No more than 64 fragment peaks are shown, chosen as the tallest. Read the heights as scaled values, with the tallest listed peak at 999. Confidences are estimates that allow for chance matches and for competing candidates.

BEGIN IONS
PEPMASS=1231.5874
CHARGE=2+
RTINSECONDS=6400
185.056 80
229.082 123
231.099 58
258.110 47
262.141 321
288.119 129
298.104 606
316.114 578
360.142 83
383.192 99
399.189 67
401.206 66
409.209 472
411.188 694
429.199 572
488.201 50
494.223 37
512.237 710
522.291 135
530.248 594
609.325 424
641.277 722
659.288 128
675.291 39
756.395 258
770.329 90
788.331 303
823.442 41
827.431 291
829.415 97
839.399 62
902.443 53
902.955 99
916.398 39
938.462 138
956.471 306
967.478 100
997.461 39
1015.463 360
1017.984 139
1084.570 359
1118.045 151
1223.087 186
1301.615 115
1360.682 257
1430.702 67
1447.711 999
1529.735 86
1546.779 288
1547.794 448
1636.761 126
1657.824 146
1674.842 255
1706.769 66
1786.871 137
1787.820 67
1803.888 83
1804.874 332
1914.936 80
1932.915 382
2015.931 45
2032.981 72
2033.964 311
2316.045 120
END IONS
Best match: (ac)-ADSLTEEQVSEFKEAFSLFDK - 99%
Theoretical neutral mass: 2461.1537 Da
Error: +2.7 ppm
Matched intensity: 86%
Bonds covered: 18 of 20
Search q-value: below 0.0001
Taxon: Sordaria macrospora
Neutral mass: 2461.160 Da
Order not fixed by the main ion series: A1-D2, E11-F12
What each peak is: {"b2": 229.082, "internal TE": 231.099, "internal EQ": 258.110, "y2": 262.141, "a3": 288.119, "b3-H2O": 298.104, "b3": 316.114, "internal TEE": 360.142, "a4": 401.206, "y3": 409.209, "b4-H2O": 411.188, "b4": 429.199, "internal TEEQ": 488.201, "b5-H2O": 512.237, "y4": 522.291, "b5": 530.248, "y5": 609.325, "b6-H2O": 641.277, "b6": 659.288, "y6": 756.395, "b7-H2O": 770.329, "b7": 788.331, "y7": 827.431, "y14-NH3²⁺": 829.415, "y15²⁺": 902.443, "b8": 916.398, "y8-H2O": 938.462, "y8": 956.471, "b9": 1015.463, "y9": 1084.570, "y11": 1360.682, "y12-NH3": 1430.702, "y12": 1447.711, "y13": 1546.779, "y13 13C": 1547.794, "y14-NH3": 1657.824, "y14": 1674.842, "b15": 1706.769, "y15-NH3": 1786.871, "y15": 1803.888, "y16-H2O": 1914.936, "y16": 1932.915, "y17": 2033.964, "b20": 2316.045}

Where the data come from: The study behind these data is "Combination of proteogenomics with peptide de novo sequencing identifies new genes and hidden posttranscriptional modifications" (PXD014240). The sample under study is from Sordaria macrospora. Sample details: strain: R19027 (wild type); genotype: wild type; genome: PRJNA391581; material: mycelium; time: 7 days; medium: BMM liquid medium; method: trypsin digestion, pH 8. Protease used: trypsin.